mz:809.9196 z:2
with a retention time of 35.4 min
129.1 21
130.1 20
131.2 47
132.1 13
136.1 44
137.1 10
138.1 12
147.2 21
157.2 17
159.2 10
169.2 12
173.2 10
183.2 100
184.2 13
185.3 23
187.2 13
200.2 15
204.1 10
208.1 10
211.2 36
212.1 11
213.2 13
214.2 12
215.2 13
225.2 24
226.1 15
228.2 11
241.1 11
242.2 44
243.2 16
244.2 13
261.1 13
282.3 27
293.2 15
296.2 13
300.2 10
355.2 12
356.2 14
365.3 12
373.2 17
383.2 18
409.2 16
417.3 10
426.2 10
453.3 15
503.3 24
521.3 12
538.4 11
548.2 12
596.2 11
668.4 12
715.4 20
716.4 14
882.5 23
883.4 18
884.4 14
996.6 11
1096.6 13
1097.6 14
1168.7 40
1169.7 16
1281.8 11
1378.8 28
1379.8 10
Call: LQPIATLSQEEFDK (0.90)
Chemical formula: C72H115N17O25
Monoisotopic mass: 1617.8250 Da
Share of listed intensity explained: 16%
Protein's organism: Apis mellifera
Neutral mass: 1617.825 Da
Peak labels: 147.2 = y1 | 409.2 = y3 | 538.4 = y4 | 882.5 = y7 | 1096.6 = y9 | 242.2 = b2 | 129.1 = y1-H2O | 521.3 = y4-NH3 | 225.2 = b2-NH3

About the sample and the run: Taxonomy: Apis mellifera. Recorded for this sample: material: hemocytes; extract: cell-surface tryptic shaving peptides. Protease used: trypsin. Mass spectrometer Orbitrap Exploris 240, fragmentation HCD. Fragment m/z values are accurate only to about 0.5.